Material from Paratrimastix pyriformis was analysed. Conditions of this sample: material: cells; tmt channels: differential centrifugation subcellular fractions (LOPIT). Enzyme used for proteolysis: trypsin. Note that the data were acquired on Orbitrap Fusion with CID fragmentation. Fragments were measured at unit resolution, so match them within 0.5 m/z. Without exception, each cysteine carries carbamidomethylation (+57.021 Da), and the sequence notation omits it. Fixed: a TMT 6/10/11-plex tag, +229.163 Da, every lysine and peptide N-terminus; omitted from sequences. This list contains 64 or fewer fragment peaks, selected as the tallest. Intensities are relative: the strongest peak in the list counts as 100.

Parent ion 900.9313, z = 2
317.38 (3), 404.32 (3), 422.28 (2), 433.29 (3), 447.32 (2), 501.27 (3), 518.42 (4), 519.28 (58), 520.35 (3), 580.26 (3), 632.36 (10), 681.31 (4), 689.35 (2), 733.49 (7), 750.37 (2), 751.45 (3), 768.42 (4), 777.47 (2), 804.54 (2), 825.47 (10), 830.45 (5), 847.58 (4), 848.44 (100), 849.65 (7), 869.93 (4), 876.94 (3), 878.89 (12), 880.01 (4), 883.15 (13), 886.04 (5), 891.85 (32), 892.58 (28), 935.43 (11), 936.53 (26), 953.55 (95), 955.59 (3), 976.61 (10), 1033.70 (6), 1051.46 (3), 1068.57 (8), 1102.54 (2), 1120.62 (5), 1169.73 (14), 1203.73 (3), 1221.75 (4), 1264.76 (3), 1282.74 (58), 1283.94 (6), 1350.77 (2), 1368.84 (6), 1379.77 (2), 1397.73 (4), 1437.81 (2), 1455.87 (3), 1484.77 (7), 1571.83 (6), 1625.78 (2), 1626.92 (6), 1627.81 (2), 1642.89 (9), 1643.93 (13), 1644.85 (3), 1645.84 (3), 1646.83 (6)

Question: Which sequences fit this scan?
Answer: SSDLTDQGSTFSGNR
Match probability: 99%

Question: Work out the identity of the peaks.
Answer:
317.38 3 b1
404.32 3 b2
422.28 2 ?
433.29 3 y4
447.32 2 ?
501.27 3 b3-H2O
518.42 4 ?
519.28 58 b3
520.35 3 b3 M+1
580.26 3 y5
632.36 10 b4
681.31 4 y6
689.35 2 ?
733.49 7 b5
750.37 2 y7-H2O
751.45 3 y7-NH3
768.42 4 y7
777.47 2 ?
804.54 2 ?
825.47 10 y8
830.45 5 b6-H2O
847.58 4 ?
848.44 100 b6
849.65 7 ?
869.93 4 ?
876.94 3 ?
878.89 12 ?
880.01 4 ?
883.15 13 ?
886.04 5 ?
891.85 32 parent-H2O²⁺
892.58 28 ?
935.43 11 y9-H2O
936.53 26 y9-NH3
953.55 95 y9
955.59 3 ?
976.61 10 b7
1033.70 6 b8
1051.46 3 y10-NH3
1068.57 8 y10
1102.54 2 b9-H2O
1120.62 5 b9
1169.73 14 y11
1203.73 3 b10-H2O
1221.75 4 b10
1264.76 3 y12-H2O
1282.74 58 y12
1283.94 6 y12 M+1
1350.77 2 b11-H2O
1368.84 6 b11
1379.77 2 y13-H2O
1397.73 4 y13
1437.81 2 b12-H2O
1455.87 3 b12
1484.77 7 ?
1571.83 6 ?
1625.78 2 ?
1626.92 6 b14
1627.81 2 b14 M+1
1642.89 9 ?
1643.93 13 ?
1644.85 3 ?
1645.84 3 ?
1646.83 6 ?

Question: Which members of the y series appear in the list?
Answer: y4, y5, y6, y7, y8, y9, y10, y11, y12 and y13.

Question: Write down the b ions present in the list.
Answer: b1, b2, b3, b4, b5, b6, b7, b8, b9, b10, b11, b12 and b14.

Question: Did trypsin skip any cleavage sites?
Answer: No missed sites.

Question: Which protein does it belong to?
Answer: Right handed beta helix domain-containing protein (PAPYR_4269, A0ABQ8UK05), residues 499 to 513.